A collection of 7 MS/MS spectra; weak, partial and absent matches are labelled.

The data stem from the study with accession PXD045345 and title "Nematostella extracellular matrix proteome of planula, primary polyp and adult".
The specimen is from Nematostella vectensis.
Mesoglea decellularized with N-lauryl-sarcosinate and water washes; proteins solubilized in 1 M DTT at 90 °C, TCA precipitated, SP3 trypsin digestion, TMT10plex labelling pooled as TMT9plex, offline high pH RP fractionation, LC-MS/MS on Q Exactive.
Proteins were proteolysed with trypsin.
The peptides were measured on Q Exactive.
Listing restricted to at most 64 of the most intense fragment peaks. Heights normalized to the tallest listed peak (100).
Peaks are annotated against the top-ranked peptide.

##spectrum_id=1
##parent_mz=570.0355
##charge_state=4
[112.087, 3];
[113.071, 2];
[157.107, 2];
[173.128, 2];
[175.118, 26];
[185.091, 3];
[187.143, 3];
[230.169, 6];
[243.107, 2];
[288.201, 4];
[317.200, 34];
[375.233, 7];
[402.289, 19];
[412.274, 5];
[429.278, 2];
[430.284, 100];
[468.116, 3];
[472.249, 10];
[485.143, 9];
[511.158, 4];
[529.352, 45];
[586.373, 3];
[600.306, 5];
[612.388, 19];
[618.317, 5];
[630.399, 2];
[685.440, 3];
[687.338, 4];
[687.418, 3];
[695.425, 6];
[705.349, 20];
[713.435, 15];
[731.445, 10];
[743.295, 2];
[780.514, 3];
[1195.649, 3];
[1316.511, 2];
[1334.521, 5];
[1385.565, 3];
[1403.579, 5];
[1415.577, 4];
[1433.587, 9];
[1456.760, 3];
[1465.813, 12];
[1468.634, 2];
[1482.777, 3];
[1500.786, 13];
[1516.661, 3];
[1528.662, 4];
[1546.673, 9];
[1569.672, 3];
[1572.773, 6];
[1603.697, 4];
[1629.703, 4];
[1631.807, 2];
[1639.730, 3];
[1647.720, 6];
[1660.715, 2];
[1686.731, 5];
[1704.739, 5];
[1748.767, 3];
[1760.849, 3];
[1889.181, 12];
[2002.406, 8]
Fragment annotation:
y1+ +R	175.12
y2+ +I	288.20
y3+ +S	375.23
y5+ +EN	618.32
y6+ +S	705.35
y11+	1334.52
y12+ +V	1433.59
y13+ +L	1546.67
y14+ +T	1647.72
y15+ +T	1748.77
b1+ +[+229.1629]-S	317.20
b2+ +L	430.28
b3+ +V	529.35
b4+ +T	630.40
b5+ +T	731.45
b12+	1572.77
y1-H2O+	157.11
y4-NH3+	472.25
y5-H2O+	600.31
y6-H2O+	687.34
y11-H2O+	1316.51
y12-H2O+	1415.58
y13-H2O+	1528.66
y14-H2O+	1629.70
b2-H2O+	412.27
b4-H2O+	612.39
b5-H2O+	713.44
a2+	402.29
NQ internal	243.11
immonium R-NH3	112.09
cleaved tag	230.17
Peptide: [+229.1629]-SLVTTLVNQFSDSENSIR and a calcium ion in place of two protons (+37.947 Da), position not fixed by the fragments
Certainty: fairly high, 90%

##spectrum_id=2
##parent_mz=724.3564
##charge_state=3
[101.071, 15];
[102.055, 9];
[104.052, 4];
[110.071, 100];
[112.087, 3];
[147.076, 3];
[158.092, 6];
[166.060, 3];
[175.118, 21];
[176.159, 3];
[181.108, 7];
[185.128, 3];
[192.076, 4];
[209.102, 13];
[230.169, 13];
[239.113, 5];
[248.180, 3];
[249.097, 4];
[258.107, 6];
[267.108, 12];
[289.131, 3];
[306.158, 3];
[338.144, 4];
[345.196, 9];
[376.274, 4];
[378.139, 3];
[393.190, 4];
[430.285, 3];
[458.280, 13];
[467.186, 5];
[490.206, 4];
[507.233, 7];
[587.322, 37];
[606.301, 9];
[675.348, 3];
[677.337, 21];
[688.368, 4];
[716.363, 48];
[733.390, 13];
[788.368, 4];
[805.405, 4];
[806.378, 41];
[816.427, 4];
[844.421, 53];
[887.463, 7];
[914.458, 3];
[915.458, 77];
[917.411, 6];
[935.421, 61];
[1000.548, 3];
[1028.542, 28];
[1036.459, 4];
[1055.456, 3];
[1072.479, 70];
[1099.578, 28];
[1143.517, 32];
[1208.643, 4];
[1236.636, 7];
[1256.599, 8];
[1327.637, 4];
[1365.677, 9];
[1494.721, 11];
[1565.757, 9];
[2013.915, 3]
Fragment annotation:
y1+ +R	175.12
y2+ +M	306.16
y3+ +S	393.19
y4+ +N	507.23
y5+ +V	606.30
y6+ +A	677.34
y7+ +Q[+0.9840]	806.38
y8+ +E	935.42
y9+ +H	1072.48
y10+ +A	1143.52
y11+ +L	1256.60
y12+ +A	1327.64
b1+ +[+229.1629]-D	345.20
b2+ +L	458.28
b3+ +E	587.32
b4+ +E	716.36
b5+ +Q	844.42
b6+ +A	915.46
b7+ +L	1028.54
b8+ +A	1099.58
b9+ +H	1236.64
b10+ +E	1365.68
b11+ +Q[+0.9840]	1494.72
b12+ +A	1565.76
y1-NH3+	158.09
y2-NH3+	289.13
y4-NH3+	490.21
y7-H2O+	788.37
y8-H2O+	917.41
y9-NH3+	1055.46
a2+	430.29
a4+	688.37
a5+	816.43
a6+	887.46
a7+	1000.55
a9+	1208.64
AH-CO internal	181.11
AL internal	185.13
AH internal	209.10
HE-CO internal	239.11
HE-H2O internal	249.10
EQ internal	258.11
HE internal	267.11
AHE internal	338.14
AHEQ[+0.9840] internal	467.19
immonium Q	101.07
immonium E	102.06
immonium M	104.05
immonium H	110.07
immonium R-NH3	112.09
cleaved tag	230.17
Peptide: [+229.1629]-DLEEQALAHEQ[+0.9840]AVNSMR
Certainty: high, 99%
Formula: C87[13C]4H148N25[15N]O33S
Error: -2.5 ppm
Matched intensity: 94%
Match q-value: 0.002
Order not shown by the fragments: none

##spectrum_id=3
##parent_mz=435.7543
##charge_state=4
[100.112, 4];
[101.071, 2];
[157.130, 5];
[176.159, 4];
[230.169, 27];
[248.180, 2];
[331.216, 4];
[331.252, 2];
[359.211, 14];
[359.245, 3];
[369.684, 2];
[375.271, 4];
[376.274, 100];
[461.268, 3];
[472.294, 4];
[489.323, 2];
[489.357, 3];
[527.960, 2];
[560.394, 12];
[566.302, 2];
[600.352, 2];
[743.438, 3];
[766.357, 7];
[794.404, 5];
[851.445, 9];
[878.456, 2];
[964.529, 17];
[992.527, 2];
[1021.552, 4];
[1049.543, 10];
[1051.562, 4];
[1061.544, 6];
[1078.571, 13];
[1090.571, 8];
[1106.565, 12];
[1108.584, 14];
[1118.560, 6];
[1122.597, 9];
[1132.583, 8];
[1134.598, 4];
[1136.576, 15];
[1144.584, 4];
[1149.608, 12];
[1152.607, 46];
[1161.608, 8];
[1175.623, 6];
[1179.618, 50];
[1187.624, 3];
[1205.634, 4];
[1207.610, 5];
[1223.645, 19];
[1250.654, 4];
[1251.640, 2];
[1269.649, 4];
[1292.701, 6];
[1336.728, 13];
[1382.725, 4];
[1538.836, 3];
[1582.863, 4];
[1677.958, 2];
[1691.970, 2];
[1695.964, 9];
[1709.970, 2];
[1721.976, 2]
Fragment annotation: none made
Peptide: none found

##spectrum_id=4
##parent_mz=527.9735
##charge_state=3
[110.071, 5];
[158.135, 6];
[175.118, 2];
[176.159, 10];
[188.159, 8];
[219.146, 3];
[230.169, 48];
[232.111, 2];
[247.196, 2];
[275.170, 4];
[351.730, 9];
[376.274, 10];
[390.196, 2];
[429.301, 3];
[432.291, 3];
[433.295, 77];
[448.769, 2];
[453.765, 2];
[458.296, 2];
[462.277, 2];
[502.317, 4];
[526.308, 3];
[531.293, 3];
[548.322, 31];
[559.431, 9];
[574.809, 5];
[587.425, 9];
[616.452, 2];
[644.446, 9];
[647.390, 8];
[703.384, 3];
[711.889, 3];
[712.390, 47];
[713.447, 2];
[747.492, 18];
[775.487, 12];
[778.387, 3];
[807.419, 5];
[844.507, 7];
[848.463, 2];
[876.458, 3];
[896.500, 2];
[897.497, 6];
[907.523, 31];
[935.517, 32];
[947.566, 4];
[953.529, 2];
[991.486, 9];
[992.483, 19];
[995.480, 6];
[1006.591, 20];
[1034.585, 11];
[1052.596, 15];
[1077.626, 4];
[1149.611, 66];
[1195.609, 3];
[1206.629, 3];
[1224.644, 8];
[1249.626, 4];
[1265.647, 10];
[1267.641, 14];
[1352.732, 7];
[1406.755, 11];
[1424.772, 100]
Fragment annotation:
y1+ +K[+229.1629]	376.27
y2+ +G	433.30
y3+ +N[+0.9840]	548.32
y4+ +V	647.39
y5+ +C[+57.0215]	807.42
y7+ +GM	995.48
b1+ +[+229.1629]-K[+229.1629]	587.43
b2+ +G	644.45
b3+ +M	775.49
b4+ +C[+57.0215]	935.52
b5+ +V	1034.59
b6+ +N[+0.9840]	1149.61
b7+ +G	1206.63
y3-NH3+	531.29
a1+	559.43
a2+	616.45
a3+	747.49
a4+	907.52
a5+	1006.59
cleaved tag	230.17
Peptide: [+229.1629]-K[+229.1629]GMC[+57.0215]VN[+0.9840]GK[+229.1629]
Certainty: high, 99%
Formula: C59[13C]12H123N14[15N]3O18S2
Error: -0.0 ppm
Matched intensity: 52%
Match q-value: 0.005
Order not shown by the fragments: none

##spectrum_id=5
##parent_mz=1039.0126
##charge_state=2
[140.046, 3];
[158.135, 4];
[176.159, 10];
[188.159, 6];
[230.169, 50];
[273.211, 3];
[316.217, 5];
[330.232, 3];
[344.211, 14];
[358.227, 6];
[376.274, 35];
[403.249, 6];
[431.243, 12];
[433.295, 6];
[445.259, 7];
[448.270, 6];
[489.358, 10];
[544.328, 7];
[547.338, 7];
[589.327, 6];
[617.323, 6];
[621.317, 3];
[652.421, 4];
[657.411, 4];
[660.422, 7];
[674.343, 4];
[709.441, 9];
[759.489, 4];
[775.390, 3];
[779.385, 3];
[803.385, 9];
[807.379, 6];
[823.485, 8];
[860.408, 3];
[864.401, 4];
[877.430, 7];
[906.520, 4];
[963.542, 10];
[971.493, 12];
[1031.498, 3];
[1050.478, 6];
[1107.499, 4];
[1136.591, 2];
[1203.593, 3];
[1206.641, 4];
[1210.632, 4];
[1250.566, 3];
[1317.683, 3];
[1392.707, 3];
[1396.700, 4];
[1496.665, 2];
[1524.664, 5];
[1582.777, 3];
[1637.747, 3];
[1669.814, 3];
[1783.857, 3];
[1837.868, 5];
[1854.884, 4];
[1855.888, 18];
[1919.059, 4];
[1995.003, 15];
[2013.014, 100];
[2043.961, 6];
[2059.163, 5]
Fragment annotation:
y1+ +K[+229.1629]	376.27
y2+ +I	489.36
y3+ +Y	652.42
y4+ +G	709.44
y5+ +N	823.49
b1+ +[+229.1629]-N	344.21
b2+ +S	431.24
b3+ +W	617.32
b4+ +G	674.34
b5+ +E	803.39
b6+ +G	860.41
b7+ +W[+3.9949]	1050.48
b8+ +G	1107.50
y6-CH4SO+	906.52
y7-CH4SO+	963.54
y9-CH4SO+	1210.63
y11-CH4SO+	1396.70
y12-CH4SO+	1582.78
y13-CH4SO+	1669.81
b12-CH4SO+	1524.66
b13-CH4SO+	1637.75
a1+	316.22
a2+	403.25
a3+	589.33
a5+	775.39
cleaved tag	230.17
Peptide: [+229.1629]-NSWGEGW[+3.9949]GM[+15.9949]NGYIK[+229.1629]
Certainty: fairly high, 85%
Formula: C87[13C]8H139N21[15N]2O27S
Error: -1.6 ppm
Matched intensity: 43%
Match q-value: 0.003
Order not shown by the fragments: none

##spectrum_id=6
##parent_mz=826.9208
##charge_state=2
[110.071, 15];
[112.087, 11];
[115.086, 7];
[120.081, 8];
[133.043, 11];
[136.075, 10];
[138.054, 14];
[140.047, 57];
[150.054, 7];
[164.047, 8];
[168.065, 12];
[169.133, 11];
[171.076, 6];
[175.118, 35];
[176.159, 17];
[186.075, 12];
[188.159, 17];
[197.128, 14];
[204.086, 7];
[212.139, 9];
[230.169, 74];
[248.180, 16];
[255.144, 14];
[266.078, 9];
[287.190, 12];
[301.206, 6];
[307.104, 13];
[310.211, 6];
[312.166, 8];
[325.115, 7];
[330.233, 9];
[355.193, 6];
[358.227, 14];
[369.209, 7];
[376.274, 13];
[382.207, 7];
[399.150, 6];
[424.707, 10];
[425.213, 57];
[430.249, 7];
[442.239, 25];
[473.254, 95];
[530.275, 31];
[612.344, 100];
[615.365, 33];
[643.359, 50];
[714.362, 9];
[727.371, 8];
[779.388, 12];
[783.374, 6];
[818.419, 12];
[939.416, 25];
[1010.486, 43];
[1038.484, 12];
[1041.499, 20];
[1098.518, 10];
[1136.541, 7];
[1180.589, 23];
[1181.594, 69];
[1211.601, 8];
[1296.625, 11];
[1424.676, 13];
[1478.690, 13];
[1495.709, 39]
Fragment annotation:
y1+ +R	175.12
y4+ +P[+15.9949]GP	442.24
y6+ +GI	612.34
y7+ +D	727.37
y10+ +PGE	1010.49
y12+ +GL	1180.59
b1+ +[+229.1629]-G	287.19
b2+ +A	358.23
b3+ +D	473.25
b4+ +G	530.28
b5+ +L	643.36
b9+	1041.50
b10+ +G	1098.52
b11+ +I	1211.60
y2-NH3+	255.14
y3-NH3+	312.17
y4-NH3+	425.21
a2+	330.23
a5+	615.37
P[+15.9949]G internal	171.08
PGED internal	399.15
immonium R-NH3	112.09
cleaved tag	230.17
Peptide: [+229.1629]-GADGLPGEDGIP[+15.9949]GPR
Certainty: low, 40%

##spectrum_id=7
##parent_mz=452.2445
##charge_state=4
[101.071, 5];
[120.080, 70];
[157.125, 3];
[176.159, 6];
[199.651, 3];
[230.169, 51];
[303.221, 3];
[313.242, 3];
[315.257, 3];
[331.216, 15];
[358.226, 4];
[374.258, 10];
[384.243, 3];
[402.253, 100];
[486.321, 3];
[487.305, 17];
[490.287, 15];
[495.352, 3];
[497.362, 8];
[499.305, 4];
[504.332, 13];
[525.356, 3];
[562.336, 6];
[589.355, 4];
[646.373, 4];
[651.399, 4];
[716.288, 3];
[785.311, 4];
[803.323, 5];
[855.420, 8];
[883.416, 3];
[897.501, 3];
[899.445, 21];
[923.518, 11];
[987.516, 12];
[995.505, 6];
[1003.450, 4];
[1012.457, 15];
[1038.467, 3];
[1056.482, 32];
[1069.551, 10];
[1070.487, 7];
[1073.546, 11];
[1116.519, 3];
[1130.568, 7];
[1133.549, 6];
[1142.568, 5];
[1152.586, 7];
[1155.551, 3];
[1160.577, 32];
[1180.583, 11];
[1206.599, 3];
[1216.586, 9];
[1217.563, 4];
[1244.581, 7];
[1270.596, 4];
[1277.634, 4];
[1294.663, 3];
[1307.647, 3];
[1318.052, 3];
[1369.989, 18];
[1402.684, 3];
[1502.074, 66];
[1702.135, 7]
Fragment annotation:
y2+ +QK[+229.1629]	504.33
y3+ +F	651.40
y7+	1073.55
y8+ +S	1160.58
y9+ +F	1307.65
b1+ +[+229.1629]-T	331.22
b2+ +A	402.25
b3+ +P	499.31
b4+ +F	646.37
b8+	1056.48
b9+ +V	1155.55
y2-H2O+	486.32
y2-NH3+	487.31
y5-H2O+	899.45
y8-H2O+	1142.57
b2-H2O+	384.24
a1+	303.22
a2+	374.26
immonium Q	101.07
immonium F	120.08
cleaved tag	230.17
Peptide: [+229.1629]-TAPFSGVEVFQK[+229.1629] with a potassium ion in place of a proton (+37.956 Da); the site is not settled
Certainty: fairly high, 90%